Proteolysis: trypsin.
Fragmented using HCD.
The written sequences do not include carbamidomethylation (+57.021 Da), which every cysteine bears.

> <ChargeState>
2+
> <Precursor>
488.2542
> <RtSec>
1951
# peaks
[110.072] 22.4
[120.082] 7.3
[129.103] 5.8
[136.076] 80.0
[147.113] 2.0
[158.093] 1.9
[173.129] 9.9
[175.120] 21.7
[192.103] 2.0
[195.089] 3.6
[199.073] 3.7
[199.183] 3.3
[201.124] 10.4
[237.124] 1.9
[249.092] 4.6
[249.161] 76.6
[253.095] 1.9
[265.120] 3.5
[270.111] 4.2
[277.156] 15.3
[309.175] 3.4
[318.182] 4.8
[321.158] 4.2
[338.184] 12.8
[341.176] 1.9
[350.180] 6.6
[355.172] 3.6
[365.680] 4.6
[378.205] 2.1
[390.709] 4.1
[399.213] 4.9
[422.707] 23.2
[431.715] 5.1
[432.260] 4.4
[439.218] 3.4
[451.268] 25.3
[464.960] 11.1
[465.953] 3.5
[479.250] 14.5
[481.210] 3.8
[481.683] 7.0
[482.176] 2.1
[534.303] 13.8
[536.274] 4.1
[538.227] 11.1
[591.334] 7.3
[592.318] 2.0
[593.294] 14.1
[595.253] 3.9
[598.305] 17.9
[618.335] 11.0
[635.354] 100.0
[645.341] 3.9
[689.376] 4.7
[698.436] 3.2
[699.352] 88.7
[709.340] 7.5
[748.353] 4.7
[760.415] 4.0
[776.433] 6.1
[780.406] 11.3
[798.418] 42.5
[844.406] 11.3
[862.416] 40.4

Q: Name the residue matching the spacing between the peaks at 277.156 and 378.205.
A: Peak-to-peak difference 101.049; matches threonine (T), residue mass 101.048.

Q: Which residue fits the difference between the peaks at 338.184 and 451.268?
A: The difference is 113.084, which corresponds to leucine or isoleucine (L/I), residue mass 113.084.

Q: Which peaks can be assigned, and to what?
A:
imm(Y) 136.076
y1-NH3 158.093
y1 175.120
internal-YT-CO 237.124
internal-TM[+15.9949] 249.092
a2 249.161
internal-YT 265.120
b2 277.156
y5-CH4SO²⁺ 318.182
y2-NH3 321.158
y2 338.184
y5-H2O²⁺ 341.176
y5²⁺ 350.180
b3 378.205
y6-H2O²⁺ 422.707
y6²⁺ 431.715
y3 451.268
precursor-H2O²⁺ 479.250
y4-CH4SO 534.303
y4 598.305
y5-CH4SO 635.354
y5 699.352
y6-CH4SO 798.418
y6-H2O 844.406
y6 862.416

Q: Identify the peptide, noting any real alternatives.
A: IYTM[+15.9949]IYR - very strong

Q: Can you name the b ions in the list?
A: b2 and b3.

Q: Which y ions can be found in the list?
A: y1, y2, y3, y4, y5 and y6.